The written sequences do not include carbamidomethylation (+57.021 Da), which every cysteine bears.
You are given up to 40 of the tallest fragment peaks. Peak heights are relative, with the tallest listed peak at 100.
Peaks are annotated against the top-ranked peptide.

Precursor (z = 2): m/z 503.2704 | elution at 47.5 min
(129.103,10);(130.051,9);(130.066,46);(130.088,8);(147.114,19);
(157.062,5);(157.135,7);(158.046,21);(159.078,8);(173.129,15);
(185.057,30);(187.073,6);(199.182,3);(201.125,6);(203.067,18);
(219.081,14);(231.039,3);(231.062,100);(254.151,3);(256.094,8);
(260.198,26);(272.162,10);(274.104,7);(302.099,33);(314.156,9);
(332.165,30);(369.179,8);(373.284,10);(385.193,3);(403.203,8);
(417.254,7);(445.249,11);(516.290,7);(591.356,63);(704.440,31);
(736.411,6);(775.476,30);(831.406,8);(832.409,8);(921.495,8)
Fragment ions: 147.114 [y(1)], 260.198 [y(2)], 373.284 [y(3)], 591.356 [y(5)], 704.440 [y(6)], 775.476 [y(7)], 231.062 [b(2)], 302.099 [b(3)], 129.103 [y(1)-18], 130.088 [y(1)-17], 203.067 [a(2)], 274.104 [a(3)], 159.078 [int. DA-28], 173.129 [int. LS-28], 187.073 [int. DA], 201.125 [int. LS], 219.081 [int. SM], 254.151 [int. ALS-18], 272.162 [int. ALS], 314.156 [int. LSM-18], 332.165 [int. LSM], 403.203 [int. ALSM], 445.249 [int. LSMI]
Top candidate: N(+0.98)DALSMIIK 99%
Mods: deamidation on N1
Calculated mass: 1004.5212 Da
Intensity explained: 71%
Measured neutral mass: 1004.526 Da

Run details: Sample species: Homo sapiens. Proteolysis: trypsin. Fragmentation mode: HCD.